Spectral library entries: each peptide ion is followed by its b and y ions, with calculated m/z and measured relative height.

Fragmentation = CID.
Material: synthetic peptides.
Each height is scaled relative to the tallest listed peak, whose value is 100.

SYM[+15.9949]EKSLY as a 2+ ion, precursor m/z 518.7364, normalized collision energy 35
182.081 | 52 (y1+);
251.103 | 18 (b2+);
295.165 | 7 (y2+);
328.141 | 2 (b5++);
371.657 | 2 (b6++);
382.197 | 3 (y3+);
393.689 | 25 (y6++);
398.138 | 6 (b3+);
428.199 | 26 (b7++);
475.220 | 10 (y7++);
510.292 | 27 (y4+);
527.181 | 4 (b4+);
639.335 | 27 (y5+);
655.276 | 7 (b5+);
742.308 | 11 (b6+);
786.370 | 77 (y6+);
855.392 | 100 (b7+)

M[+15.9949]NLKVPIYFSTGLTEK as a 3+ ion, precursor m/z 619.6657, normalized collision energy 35
245.647 | 1 (y4++);
262.086 | 2 (b2+);
276.155 | 6 (y2+);
301.670 | 1 (b5++);
324.682 | 1 (y6++);
350.197 | 5 (b6++);
368.198 | 1 (y7++);
375.170 | 8 (b3+);
377.203 | 15 (y3+);
406.739 | 33 (b7++);
441.732 | 26 (y8++);
488.270 | 86 (b8++);
490.287 | 13 (y4+);
503.265 | 10 (b4+);
523.264 | 57 (y9++);
547.309 | 83 (y5+);
561.804 | 76 (b9++);
579.806 | 4 (y10++);
602.333 | 40 (b5+);
605.320 | 35 (b10++);
628.332 | 10 (y11++);
648.356 | 55 (y6+);
655.844 | 7 (b11++);
677.866 | 19 (y12++);
684.355 | 8 (b12++);
699.386 | 12 (b6+);
735.388 | 100 (y7+);
740.897 | 10 (b13++);
741.914 | 10 (y13++);
791.421 | 6 (b14++);
798.456 | 20 (y14++);
812.470 | 45 (b7+);
855.477 | 59 (y15++);
882.457 | 67 (y8+);
975.533 | 21 (b8+);
1045.520 | 36 (y9+);
1122.602 | 2 (b9+)

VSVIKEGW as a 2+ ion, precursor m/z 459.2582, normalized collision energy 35
187.108 | 32 (b2+);
205.097 | 17 (y1+);
262.119 | 2 (y2+);
286.176 | 8 (b3+);
357.213 | 3 (b7++);
366.208 | 35 (y6++);
391.161 | 5 (y3+);
399.260 | 13 (b4+);
409.724 | 5 (y7++);
519.256 | 35 (y4+);
527.355 | 2 (b5+);
632.340 | 80 (y5+);
656.398 | 3 (b6+);
713.419 | 11 (b7+);
731.409 | 100 (y6+);
818.441 | 25 (y7+)

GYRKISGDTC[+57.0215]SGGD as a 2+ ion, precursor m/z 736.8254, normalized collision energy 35
248.088 | 4 (y3+);
335.120 | 9 (y4+);
377.193 | 14 (b3+);
439.230 | 5 (b8++);
489.754 | 5 (b9++);
495.150 | 12 (y5+);
505.288 | 16 (b4+);
548.732 | 6 (y11++);
569.769 | 15 (b10++);
596.198 | 49 (y6+);
613.285 | 10 (b11++);
618.372 | 63 (b5+);
626.783 | 10 (y12++);
641.796 | 27 (b12++);
670.307 | 35 (b13++);
705.404 | 30 (b6+);
711.225 | 7 (y7+);
762.426 | 15 (b7+);
768.246 | 4 (y8+);
855.279 | 28 (y9+);
877.453 | 100 (b8+);
968.363 | 10 (y10+);
978.500 | 13 (b9+);
1096.458 | 12 (y11+);
1138.531 | 5 (b10+)

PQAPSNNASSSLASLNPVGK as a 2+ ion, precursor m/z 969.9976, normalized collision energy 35
297.156 | 17 (b3+);
394.208 | 3 (b4+);
400.255 | 29 (y4+);
481.241 | 4 (b5+);
493.287 | 3 (y10++);
514.298 | 20 (y5+);
536.803 | 3 (y11++);
580.320 | 2 (y12++);
595.283 | 5 (b6+);
615.838 | 2 (y13++);
627.382 | 11 (y6+);
672.859 | 4 (y14++);
709.326 | 13 (b7+);
714.414 | 33 (y7+);
729.881 | 6 (y15++);
773.397 | 3 (y16++);
780.363 | 19 (b8+);
785.452 | 29 (y8+);
821.923 | 56 (y17++);
857.442 | 100 (y18++);
867.396 | 10 (b9+);
898.536 | 17 (y9+);
921.471 | 8 (y19++);
954.428 | 12 (b10+);
985.568 | 12 (y10+);
1041.460 | 5 (b11+);
1072.600 | 19 (y11+);
1154.544 | 14 (b12+);
1159.632 | 31 (y12+);
1225.581 | 25 (b13+);
1230.669 | 18 (y13+);
1312.613 | 7 (b14+);
1344.712 | 10 (y14+);
1425.697 | 14 (b15+);
1458.755 | 6 (y15+);
1539.740 | 28 (b16+);
1545.787 | 3 (y16+);
1642.839 | 51 (y17+);
1713.877 | 18 (y18+);
1735.861 | 7 (b18+);
1792.882 | 2 (b19+)

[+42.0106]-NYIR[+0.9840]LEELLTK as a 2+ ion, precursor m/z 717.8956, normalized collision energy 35
248.160 | 9 (y2+);
361.245 | 4 (y3+);
474.329 | 14 (y4+);
481.235 | 1 (b7++);
537.777 | 1 (b8++);
590.293 | 4 (b4+);
603.371 | 7 (y5+);
639.869 | 100 (y10++);
644.843 | 9 (b10++);
703.377 | 4 (b5+);
732.414 | 2 (y6+);
832.420 | 9 (b6+);
845.498 | 4 (y7+);
961.463 | 31 (b7+);
1002.583 | 2 (y8+);
1074.547 | 23 (b8+);
1187.631 | 34 (b9+);
1288.678 | 11 (b10+)

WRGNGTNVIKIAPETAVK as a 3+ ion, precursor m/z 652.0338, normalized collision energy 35
246.181 | 3 (y2+);
257.630 | 1 (b4++);
317.218 | 3 (y3+);
322.684 | 1 (y6++);
343.188 | 8 (b2+);
358.203 | 2 (y7++);
393.686 | 5 (b7++);
400.209 | 2 (b3+);
414.745 | 2 (y8++);
418.266 | 14 (y4+);
443.220 | 13 (b8++);
478.792 | 24 (y9++);
499.762 | 10 (b9++);
514.252 | 6 (b4+);
535.334 | 11 (y10++);
547.309 | 6 (y5+);
563.809 | 11 (b10++);
571.274 | 6 (b5+);
584.869 | 12 (y11++);
620.352 | 65 (b11++);
641.890 | 14 (y12++);
644.361 | 52 (y6+);
655.870 | 2 (b12++);
672.321 | 8 (b6+);
692.414 | 4 (y13++);
704.396 | 5 (b13++);
715.398 | 65 (y7+);
768.918 | 17 (b14++);
777.946 | 9 (y15++);
786.364 | 24 (b7+);
806.457 | 15 (y16++);
819.442 | 19 (b15++);
828.483 | 100 (y8+);
854.960 | 20 (b16++);
884.507 | 4 (y17++);
885.433 | 56 (b8+);
904.494 | 40 (b17++);
956.578 | 48 (y9+);
998.517 | 73 (b9+);
1069.662 | 11 (y10+);
1126.612 | 8 (b10+);
1239.696 | 2 (b11+);
1310.733 | 2 (b12+)

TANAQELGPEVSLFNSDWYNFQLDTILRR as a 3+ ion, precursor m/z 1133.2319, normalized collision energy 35
443.777 | 2 (y7++);
486.231 | 2 (b5+);
557.388 | 1 (y4+);
581.341 | 2 (y9++);
615.273 | 3 (b6+);
638.362 | 3 (y10++);
658.436 | 3 (y5+);
719.894 | 2 (y11++);
728.357 | 3 (b7+);
773.463 | 1 (y6+);
785.379 | 3 (b8+);
812.933 | 5 (y12++);
870.447 | 5 (y13++);
886.547 | 2 (y7+);
913.963 | 3 (y14++);
970.984 | 7 (y15++);
1011.474 | 4 (b10+);
1014.605 | 3 (y8+);
1044.519 | 12 (y16++);
1101.061 | 6 (y17++);
1110.543 | 4 (b11+);
1144.577 | 7 (y18++);
1194.111 | 6 (y19++);
1197.575 | 2 (b12+);
1258.632 | 2 (y20++);
1275.717 | 2 (y10+);
1307.158 | 44 (y21++);
1310.659 | 3 (b13+);
1335.669 | 100 (y22++);
1392.211 | 35 (y23++);
1456.733 | 20 (y24++);
1457.727 | 24 (b14+);
1520.762 | 10 (y25++);
1556.280 | 6 (y26++);
1613.302 | 3 (y27++);
1624.859 | 2 (y12+)

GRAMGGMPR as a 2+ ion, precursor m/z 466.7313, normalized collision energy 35
175.119 | 22 (y1+);
214.130 | 19 (b2+);
230.620 | 1 (y4++);
237.118 | 2 (b5++);
272.172 | 22 (y2+);
285.167 | 5 (b3+);
324.651 | 4 (y6++);
331.149 | 2 (b7++);
360.170 | 2 (y7++);
379.675 | 5 (b8++);
403.212 | 6 (y3+);
416.207 | 10 (b4+);
438.221 | 10 (y8++);
460.234 | 30 (y4+);
473.229 | 3 (b5+);
517.255 | 62 (y5+);
530.250 | 15 (b6+);
648.296 | 46 (y6+);
661.291 | 100 (b7+);
719.333 | 87 (y7+);
758.344 | 21 (b8+)